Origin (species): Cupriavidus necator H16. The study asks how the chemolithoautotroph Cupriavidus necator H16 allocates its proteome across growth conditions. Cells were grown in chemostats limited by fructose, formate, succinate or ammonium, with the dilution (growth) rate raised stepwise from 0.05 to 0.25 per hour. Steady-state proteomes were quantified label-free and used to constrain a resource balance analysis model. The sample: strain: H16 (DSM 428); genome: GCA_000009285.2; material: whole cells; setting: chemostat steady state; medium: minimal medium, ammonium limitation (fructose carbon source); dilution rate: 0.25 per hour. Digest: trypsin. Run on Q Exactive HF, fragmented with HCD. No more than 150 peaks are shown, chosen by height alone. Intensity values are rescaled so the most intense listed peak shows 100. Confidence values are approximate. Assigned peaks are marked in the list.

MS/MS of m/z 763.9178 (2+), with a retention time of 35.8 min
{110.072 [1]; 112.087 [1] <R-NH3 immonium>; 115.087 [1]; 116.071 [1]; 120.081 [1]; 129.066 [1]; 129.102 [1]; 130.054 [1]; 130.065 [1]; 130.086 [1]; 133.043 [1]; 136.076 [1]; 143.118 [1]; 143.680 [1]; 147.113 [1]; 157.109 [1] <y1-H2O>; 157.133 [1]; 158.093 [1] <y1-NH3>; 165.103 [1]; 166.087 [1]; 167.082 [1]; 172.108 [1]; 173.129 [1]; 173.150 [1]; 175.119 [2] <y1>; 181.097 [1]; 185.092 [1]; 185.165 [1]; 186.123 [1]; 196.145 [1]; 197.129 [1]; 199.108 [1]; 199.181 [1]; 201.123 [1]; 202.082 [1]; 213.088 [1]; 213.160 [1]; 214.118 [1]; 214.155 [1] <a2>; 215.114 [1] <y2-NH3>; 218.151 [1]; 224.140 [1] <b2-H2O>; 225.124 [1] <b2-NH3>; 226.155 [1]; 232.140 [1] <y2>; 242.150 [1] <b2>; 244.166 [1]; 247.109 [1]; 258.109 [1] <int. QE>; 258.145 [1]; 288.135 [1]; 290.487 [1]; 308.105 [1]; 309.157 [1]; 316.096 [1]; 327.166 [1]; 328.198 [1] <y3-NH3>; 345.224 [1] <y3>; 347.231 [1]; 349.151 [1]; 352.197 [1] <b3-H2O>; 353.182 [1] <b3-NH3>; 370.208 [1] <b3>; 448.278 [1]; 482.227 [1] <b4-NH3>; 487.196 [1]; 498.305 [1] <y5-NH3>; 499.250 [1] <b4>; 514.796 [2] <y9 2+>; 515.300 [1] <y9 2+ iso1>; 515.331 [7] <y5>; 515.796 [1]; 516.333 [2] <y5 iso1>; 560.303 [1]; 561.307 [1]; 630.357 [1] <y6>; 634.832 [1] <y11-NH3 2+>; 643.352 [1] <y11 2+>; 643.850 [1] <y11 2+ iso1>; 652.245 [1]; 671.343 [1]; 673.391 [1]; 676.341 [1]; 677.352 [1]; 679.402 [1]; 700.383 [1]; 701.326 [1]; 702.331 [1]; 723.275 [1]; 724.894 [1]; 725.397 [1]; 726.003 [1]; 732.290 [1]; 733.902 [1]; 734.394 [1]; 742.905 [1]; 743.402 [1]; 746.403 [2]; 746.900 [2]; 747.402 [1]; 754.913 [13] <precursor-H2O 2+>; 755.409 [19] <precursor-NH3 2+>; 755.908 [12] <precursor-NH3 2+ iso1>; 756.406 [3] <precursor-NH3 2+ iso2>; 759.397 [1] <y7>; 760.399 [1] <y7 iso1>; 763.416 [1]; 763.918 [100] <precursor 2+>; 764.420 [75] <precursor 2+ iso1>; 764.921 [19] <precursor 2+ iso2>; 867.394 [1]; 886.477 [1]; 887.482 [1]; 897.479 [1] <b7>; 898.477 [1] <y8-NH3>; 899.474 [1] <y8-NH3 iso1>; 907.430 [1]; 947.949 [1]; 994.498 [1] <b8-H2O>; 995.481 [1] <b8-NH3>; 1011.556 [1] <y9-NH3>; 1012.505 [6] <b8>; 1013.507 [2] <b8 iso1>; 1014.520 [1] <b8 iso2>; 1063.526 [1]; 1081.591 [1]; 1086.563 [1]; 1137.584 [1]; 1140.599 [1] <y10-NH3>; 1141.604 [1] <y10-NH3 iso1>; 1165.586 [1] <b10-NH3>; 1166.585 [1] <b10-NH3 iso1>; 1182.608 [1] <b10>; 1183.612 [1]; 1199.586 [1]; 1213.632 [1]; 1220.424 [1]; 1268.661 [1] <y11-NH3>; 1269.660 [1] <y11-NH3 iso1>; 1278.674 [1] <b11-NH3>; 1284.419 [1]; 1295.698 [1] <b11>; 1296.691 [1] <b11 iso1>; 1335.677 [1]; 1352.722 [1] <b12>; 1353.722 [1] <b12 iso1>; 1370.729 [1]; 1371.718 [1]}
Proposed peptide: QLQELREDGLLGR - very high
Mods: none
Monoisotopic mass: 1525.8213 Da
Precursor mass error: -0.1 ppm
Bond coverage: 9 of 12
Protein: NAD-reducing hydrogenase HoxS subunit alpha (hoxF, P22317)
Measured neutral mass: 1525.821 Da
Stretches of unproven order: Q1-L2, L5-R6, G9-L10